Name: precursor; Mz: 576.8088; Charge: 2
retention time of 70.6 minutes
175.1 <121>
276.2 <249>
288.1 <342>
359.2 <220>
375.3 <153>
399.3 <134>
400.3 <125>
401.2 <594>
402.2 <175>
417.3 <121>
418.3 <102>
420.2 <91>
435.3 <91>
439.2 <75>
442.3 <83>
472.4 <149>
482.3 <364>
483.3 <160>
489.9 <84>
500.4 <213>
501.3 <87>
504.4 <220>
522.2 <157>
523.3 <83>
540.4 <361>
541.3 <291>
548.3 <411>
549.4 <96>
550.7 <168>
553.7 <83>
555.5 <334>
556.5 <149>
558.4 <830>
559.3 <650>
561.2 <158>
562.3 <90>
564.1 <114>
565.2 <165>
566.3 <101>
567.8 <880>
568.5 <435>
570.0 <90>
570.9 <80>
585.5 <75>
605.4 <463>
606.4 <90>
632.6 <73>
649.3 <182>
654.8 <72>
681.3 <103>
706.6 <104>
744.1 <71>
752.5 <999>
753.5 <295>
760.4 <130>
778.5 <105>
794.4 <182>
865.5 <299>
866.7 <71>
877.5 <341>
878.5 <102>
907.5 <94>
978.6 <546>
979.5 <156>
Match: [+43.0058]-MLLFTEVTR
P(correct): 0.90
Competing matches: none
Theoretical neutral mass: 1151.6009 Da; Mass error: +1.9 ppm; Explained intensity: 50%; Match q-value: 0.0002; Source protein: Rab GDP dissociation inhibitor beta (Gdi2, Q61598); Location: 90-98; Neutral mass: 1151.603 Da
Marked peaks: 175.1 y1 or b1, 276.2 y2, 288.1 b2, 375.3 y3, 401.2 b3, 402.2 b3 13C, 489.9 y8²⁺, 504.4 y4, 548.3 b4, 549.4 b4 13C, 567.8 precursor-H2O²⁺, 605.4 y5, 606.4 y5 13C, 649.3 b5, 752.5 y6, 753.5 y6 13C, 760.4 b6-H2O, 778.5 b6, 865.5 y7, 866.7 y7 13C, 877.5 b7, 878.5 b7 13C, 978.6 y8, 979.5 y8 13C

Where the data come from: In terms of species, the sample is from Mus musculus. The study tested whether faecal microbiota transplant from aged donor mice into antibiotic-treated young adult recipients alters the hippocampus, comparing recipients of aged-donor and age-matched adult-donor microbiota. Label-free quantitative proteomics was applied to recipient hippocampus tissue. Peptides were generated by digestion with trypsin. For these measurements the instrument was Orbitrap Fusion ETD and fragmentation was done by CID. Expect fragment mass errors of up to 0.5 m/z.